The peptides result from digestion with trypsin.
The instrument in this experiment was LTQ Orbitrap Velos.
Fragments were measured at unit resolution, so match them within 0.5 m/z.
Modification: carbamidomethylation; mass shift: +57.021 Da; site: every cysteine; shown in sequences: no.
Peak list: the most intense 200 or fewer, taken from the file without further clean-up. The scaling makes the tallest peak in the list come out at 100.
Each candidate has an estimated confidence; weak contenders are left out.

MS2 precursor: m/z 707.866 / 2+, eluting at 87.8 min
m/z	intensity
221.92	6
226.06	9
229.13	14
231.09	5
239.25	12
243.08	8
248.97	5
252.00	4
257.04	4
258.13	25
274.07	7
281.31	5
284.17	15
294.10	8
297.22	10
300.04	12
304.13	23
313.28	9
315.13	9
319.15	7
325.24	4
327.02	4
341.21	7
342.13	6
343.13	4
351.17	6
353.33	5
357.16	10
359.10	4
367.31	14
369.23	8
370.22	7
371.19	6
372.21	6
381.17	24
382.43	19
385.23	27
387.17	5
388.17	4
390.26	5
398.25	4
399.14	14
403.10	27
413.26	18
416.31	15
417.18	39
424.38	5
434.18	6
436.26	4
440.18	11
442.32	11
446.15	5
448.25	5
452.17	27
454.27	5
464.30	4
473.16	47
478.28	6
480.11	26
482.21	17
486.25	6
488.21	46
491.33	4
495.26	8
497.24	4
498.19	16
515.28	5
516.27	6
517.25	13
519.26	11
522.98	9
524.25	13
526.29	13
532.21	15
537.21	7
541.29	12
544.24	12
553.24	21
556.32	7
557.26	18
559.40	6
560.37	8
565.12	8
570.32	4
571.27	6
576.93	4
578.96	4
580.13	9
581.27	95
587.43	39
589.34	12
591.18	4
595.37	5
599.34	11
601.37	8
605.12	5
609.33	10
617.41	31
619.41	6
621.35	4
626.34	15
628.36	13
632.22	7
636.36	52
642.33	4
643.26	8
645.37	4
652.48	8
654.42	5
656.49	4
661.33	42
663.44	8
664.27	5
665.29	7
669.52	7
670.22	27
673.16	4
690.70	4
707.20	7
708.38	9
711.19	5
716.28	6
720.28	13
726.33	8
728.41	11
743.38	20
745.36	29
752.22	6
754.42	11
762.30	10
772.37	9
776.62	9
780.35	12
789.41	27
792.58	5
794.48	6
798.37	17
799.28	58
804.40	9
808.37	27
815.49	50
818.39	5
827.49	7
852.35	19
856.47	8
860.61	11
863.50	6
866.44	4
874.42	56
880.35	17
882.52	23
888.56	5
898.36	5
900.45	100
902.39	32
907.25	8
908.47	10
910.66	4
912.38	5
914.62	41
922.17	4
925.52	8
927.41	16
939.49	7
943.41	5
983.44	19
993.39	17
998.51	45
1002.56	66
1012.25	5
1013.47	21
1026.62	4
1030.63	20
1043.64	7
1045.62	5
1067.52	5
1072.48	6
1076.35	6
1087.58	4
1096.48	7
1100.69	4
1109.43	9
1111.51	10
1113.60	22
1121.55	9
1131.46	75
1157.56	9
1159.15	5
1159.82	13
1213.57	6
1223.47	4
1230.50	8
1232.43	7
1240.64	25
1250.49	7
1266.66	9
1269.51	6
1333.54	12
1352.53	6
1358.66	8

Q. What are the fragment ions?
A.
304.13	y(2)
417.18	y(3)
488.21	y(4)
617.41	y(5)
745.36	y(6)
874.42	y(7)
1002.56	y(8)
1131.46	y(9)
1230.50	y(10)
284.17	b(3)
413.26	b(4)
541.29	b(5)
670.22	b(6)
798.37	b(7)
927.41	b(8)
998.51	b(9)
1111.51	b(10)
1240.64	b(11)
599.34	y(5)-H2O
1213.57	y(10)-NH3
524.25	b(5)-NH3
780.35	b(7)-H2O
385.23	a(4)

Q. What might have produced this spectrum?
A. ALVEQEQEALER, probability 99%